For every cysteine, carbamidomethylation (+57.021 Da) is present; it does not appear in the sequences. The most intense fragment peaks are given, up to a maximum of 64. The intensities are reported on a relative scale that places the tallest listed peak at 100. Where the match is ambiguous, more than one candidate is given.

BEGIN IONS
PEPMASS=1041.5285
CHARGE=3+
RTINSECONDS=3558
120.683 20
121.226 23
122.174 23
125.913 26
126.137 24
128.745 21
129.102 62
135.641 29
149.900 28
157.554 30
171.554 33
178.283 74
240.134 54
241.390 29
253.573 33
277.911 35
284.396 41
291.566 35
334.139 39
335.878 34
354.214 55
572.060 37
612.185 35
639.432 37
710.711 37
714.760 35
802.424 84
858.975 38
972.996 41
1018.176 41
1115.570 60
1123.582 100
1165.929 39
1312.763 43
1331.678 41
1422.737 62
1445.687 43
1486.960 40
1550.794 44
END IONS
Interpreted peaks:
mz,ion
334.14,b3
802.42,y6
1123.58,y20²⁺
1422.74,y11
1550.79,y13
Peptide call: FGEKWTQPGNIVTNGAYTLKDWVVNER (60%)

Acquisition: Sample from Escherichia coli. Experimental condition: material: Fanconi anaemia monoubiquitin ligase complex; extract: SCX fractionation; fraction: SCX 25 to 28. Proteolytic enzyme: trypsin. These spectra were measured on Q Exactive.